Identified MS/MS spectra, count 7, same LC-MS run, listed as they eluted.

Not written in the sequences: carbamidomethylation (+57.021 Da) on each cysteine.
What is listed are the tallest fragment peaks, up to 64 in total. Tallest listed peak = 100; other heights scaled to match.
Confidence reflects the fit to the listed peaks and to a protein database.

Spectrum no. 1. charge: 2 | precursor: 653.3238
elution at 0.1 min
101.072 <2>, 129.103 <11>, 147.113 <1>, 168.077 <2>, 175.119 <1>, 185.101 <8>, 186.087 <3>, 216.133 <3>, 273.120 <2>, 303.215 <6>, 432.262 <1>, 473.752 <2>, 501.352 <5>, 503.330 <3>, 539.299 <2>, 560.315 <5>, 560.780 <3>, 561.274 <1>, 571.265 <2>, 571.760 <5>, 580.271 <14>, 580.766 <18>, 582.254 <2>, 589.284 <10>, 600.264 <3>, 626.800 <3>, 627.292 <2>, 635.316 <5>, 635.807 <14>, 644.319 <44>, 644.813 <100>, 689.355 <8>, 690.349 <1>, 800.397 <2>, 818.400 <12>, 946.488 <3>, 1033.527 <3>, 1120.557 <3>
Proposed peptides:
1. QGSSKEEQERK 0.99
Formula: C51H88N18O22
Error: +0.8 ppm
Neutral mass: 1304.633 Da
Order taken from the database: Q1-G2
Annotated peaks:
147.113	y1
303.215	y2
432.262	y3
560.315	y4
689.355	y5
818.400	y6
946.488	y7
473.752	y7^2
1033.527	y8
1120.557	y9
560.780	y9^2
186.087	b2
273.120	b3
580.271	b10^2
129.103	y1-18
800.397	y6-18
168.077	b2-18
600.264	b6-17
571.265	b10-18^2
571.760	b10-17^2
101.072	a1
644.319	prec-18^2
644.813	prec-17^2
216.133	int(SK)

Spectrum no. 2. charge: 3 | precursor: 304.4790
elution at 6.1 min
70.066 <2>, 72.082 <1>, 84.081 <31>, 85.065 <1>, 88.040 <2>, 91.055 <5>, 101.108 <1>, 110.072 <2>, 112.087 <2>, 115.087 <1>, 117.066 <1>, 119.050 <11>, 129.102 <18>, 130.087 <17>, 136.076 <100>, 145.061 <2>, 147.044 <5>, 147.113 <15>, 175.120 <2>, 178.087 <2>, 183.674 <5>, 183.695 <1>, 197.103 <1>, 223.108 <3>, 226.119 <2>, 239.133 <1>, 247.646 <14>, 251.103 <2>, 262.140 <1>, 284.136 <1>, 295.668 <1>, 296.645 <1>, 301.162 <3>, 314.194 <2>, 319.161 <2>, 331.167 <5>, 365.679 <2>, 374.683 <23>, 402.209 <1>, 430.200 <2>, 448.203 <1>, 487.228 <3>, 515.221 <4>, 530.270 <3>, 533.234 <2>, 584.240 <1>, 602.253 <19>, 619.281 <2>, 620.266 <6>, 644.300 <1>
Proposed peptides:
1. YSGREGDK 0.99
Formula: C37H58N12O15
Error: +0.8 ppm
Neutral mass: 910.415 Da
Order taken from the database: G3-R4
Annotated peaks:
147.113	y1
262.140	y2
319.161	y3
448.203	y4
331.167	y6^2
374.683	y7^2
251.103	b2
129.102	y1-18
130.087	y1-17
644.300	y6-17
365.679	y7-18^2
223.108	a2
117.066	int(SG-28)
145.061	int(SG)
301.162	int(SGR)
84.081	imm(K-17)
88.040	imm(D)
101.108	imm(K)
112.087	imm(R-17)
136.076	imm(Y)

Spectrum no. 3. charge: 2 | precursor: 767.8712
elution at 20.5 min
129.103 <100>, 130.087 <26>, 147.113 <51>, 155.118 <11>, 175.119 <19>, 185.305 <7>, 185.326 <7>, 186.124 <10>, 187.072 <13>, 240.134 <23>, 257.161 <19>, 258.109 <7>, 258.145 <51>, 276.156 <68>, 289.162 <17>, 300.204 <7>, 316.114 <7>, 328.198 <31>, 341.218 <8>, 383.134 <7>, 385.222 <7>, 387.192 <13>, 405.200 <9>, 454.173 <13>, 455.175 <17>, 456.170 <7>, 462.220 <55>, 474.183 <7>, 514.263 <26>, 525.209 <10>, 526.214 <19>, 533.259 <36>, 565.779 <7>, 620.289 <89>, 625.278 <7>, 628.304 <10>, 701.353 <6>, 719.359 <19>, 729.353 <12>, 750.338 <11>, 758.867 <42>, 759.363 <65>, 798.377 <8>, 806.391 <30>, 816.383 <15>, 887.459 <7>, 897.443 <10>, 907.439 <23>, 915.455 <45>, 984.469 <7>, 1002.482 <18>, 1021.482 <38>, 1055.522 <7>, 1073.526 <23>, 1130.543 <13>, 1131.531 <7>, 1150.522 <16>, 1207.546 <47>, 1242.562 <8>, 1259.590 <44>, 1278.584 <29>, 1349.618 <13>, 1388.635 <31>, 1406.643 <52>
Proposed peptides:
1. KGAAGENTSVSAGEEK 0.99
Formula: C61H103N19O27
Error: +0.5 ppm
Neutral mass: 1533.728 Da
Order taken from the database: none
Annotated peaks:
147.113	y1
276.156	y2
405.200	y3
462.220	y4
533.259	y5
620.289	y6
719.359	y7
806.391	y8
907.439	y9
1021.482	y10
1150.522	y11
1207.546	y12
1278.584	y13
1349.618	y14
1406.643	y15
186.124	b2
257.161	b3
328.198	b4
385.222	b5
514.263	b6
628.304	b7
729.353	b8
816.383	b9
915.455	b10
1002.482	b11
1073.526	b12
1130.543	b13
565.779	b13^2
1259.590	b14
1388.635	b15
129.103	y1-18
130.087	y1-17
258.145	y2-18
387.192	y3-18
701.353	y7-18
240.134	b3-17
798.377	b9-18
897.443	b10-18
984.469	b11-18
1055.522	b12-18
1242.562	b14-17
300.204	a4
887.459	a10
758.867	prec-18^2
759.363	prec-17^2
187.072	int(GE)
258.109	int(AGE)
316.114	int(GEE)

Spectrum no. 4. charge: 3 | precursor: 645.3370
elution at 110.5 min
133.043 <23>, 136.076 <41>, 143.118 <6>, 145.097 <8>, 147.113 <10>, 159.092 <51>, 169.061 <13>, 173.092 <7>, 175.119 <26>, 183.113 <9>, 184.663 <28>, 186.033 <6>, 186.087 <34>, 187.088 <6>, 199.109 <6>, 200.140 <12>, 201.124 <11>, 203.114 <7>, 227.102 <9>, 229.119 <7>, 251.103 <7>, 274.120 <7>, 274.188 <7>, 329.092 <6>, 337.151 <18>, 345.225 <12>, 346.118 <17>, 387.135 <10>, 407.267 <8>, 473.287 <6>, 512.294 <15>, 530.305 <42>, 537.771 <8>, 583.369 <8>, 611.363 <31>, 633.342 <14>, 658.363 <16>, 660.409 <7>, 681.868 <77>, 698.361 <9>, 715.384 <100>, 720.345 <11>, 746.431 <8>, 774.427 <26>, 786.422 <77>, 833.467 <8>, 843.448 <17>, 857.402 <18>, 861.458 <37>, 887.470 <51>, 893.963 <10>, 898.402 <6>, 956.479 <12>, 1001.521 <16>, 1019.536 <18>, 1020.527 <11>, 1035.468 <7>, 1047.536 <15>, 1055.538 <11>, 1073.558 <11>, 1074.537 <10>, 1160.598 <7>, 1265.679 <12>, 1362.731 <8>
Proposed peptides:
1. GRGQLVYSWTAGQGQAVR 0.99
Formula: C84H132N28O25
Error: -1.4 ppm
Neutral mass: 1932.989 Da
Order taken from the database: G1-L5
Annotated peaks:
175.119	y1
274.188	y2
345.225	y3
473.287	y4
530.305	y5
658.363	y6
715.384	y7
786.422	y8
887.470	y9
1073.558	y10
512.294	b5
611.363	b6
774.427	b7
861.458	b8
1047.536	b9
698.361	y7-17
1055.538	y10-18
843.448	b8-18
583.369	a6
746.431	a7
833.467	a8
1019.536	a9
145.097	int(TA-28)
173.092	int(TA)
186.087	int(GQ)
251.103	int(YS)
274.120	int(SW)
136.076	imm(Y)
159.092	imm(W)

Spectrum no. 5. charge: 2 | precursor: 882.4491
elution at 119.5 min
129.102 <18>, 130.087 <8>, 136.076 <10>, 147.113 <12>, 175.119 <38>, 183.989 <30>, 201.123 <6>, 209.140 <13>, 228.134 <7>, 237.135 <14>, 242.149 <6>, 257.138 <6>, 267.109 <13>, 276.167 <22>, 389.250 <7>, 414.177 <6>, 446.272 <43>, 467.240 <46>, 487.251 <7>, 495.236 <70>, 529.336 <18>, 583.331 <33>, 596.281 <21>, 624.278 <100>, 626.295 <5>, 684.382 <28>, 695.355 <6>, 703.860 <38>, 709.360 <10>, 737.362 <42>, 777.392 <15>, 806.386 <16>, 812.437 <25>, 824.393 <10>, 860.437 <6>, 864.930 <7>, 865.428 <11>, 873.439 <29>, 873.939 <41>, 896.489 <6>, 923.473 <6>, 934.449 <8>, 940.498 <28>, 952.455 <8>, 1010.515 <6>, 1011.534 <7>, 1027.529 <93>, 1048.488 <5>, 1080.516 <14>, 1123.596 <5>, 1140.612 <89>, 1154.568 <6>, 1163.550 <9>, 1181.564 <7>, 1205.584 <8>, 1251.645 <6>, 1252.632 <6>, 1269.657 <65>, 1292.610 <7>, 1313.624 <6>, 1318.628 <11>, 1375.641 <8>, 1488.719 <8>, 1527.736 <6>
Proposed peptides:
1. [-17.0265]-QVFHELSQQTHGITR 0.99
Formula: C77H118N24O24
Error: +4.9 ppm
Neutral mass: 1762.884 Da
Order taken from the database: Q1-V2
Annotated peaks:
175.119	y1
276.167	y2
389.250	y3
446.272	y4
583.331	y5
684.382	y6
812.437	y7
940.498	y8
1027.529	y9
1140.612	y10
1269.657	y11
703.860	y12^2
777.392	y13^2
495.236	b4
624.278	b5
737.362	b6
824.393	b7
952.455	b8
1080.516	b9
1181.564	b10
1318.628	b11
1375.641	b12
1488.719	b13
923.473	y8-17
1123.596	y10-17
1251.645	y11-18
1252.632	y11-17
806.386	b7-18
934.449	b8-18
1163.550	b10-18
467.240	a4
596.281	a5
873.439	prec-18^2
873.939	prec-17^2
201.123	int(LS)
267.109	int(HE)
414.177	int(FHE)

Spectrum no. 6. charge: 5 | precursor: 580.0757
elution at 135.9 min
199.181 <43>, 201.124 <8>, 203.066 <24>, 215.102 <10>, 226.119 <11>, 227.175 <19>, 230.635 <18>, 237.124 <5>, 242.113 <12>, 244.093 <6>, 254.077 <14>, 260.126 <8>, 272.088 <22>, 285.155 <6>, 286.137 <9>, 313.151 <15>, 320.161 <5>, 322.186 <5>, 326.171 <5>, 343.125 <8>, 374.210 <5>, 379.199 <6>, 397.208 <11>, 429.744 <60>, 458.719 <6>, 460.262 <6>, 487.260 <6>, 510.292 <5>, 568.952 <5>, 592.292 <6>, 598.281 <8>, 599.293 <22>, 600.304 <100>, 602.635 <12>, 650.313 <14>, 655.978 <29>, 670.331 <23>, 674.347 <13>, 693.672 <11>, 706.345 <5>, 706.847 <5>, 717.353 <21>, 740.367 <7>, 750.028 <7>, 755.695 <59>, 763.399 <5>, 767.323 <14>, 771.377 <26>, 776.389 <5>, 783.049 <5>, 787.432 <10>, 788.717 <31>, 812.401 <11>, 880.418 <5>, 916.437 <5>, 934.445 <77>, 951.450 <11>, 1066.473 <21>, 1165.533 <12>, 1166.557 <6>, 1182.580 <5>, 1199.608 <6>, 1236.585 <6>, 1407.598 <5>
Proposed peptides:
1. DSSATAVDAICTHRPDPEDLGLDRER 0.99
Formula: C117H190N38O46S
Error: +0.1 ppm
Neutral mass: 2895.342 Da
Order taken from the database: D1-S2, S3-T5, H13-R14, P15-D16, P17-E18, L20-D23, R24-R26
Annotated peaks:
460.262	y3
230.635	y3^2
429.744	y7^2
487.260	y8^2
1199.608	y10
600.304	y10^2
706.345	y12^2
568.952	y14^3
602.635	y15^3
655.978	y16^3
693.672	y17^3
717.353	y18^3
755.695	y19^3
1182.580	y20^2
788.717	y20^3
812.401	y21^3
203.066	b2
272.088	b3-18
343.125	b4-18
215.102	int(VD)
242.113	int(SAT-18)
260.126	int(SAT)
706.847	y12^2 isotope

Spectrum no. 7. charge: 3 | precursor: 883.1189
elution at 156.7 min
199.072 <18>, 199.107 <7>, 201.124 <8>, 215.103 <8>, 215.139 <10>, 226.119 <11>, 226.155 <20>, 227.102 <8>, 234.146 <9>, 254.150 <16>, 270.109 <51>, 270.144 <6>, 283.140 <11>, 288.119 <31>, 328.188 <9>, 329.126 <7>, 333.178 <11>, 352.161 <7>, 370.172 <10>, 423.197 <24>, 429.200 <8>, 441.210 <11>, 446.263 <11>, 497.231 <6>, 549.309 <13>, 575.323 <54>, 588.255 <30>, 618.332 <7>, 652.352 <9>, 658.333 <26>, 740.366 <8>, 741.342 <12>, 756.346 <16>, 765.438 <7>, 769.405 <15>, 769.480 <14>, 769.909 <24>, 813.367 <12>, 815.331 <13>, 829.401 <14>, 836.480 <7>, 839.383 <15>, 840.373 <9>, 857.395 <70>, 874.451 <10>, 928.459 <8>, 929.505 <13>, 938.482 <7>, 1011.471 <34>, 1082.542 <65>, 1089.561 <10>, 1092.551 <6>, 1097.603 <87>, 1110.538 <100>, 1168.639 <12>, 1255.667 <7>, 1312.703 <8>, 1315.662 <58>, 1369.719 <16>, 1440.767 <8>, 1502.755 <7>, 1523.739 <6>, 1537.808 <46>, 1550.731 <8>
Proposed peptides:
1. RCEAAPATPGVPAGGSAPACPLLLADK 0.99
Formula: C113H187N33O36S2
Error: +3.4 ppm
Neutral mass: 2646.335 Da
Order taken from the database: R1-A5, P6-A7, P9-G10, P18-A19, P21-L23, A25-K27
Annotated peaks:
333.178	y3
446.263	y4
769.480	y7
929.505	y8
1097.603	y10
549.309	y10^2
1168.639	y11
1255.667	y12
1312.703	y13
1369.719	y14
1440.767	y15
1537.808	y16
769.405	y16^2
588.255	b5
756.346	b7
857.395	b8
429.200	b8^2
1011.471	b10
1110.538	b11
740.366	b16^2
1550.731	b17
839.383	b8-18
840.373	b8-17
497.231	b10-18^2
1092.551	b23-18^2
829.401	a8
1082.542	a11
199.107	int(TP)
226.119	int(PAG)
254.150	int(PGV)
270.144	int(PAT)
283.140	int(PAGG)
329.126	int(PAC)
370.172	int(PAGGS)
441.210	int(PAGGSA)
652.352	int(PACPLL)
769.909	y16^2 isotope

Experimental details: Source organism: Homo sapiens. The sample: material: high-grade serous ovarian tumour tissue; clinical group: high-grade serous ovarian cancer. The peptides come from proteins digested with trypsin. Fragmentation type: HCD.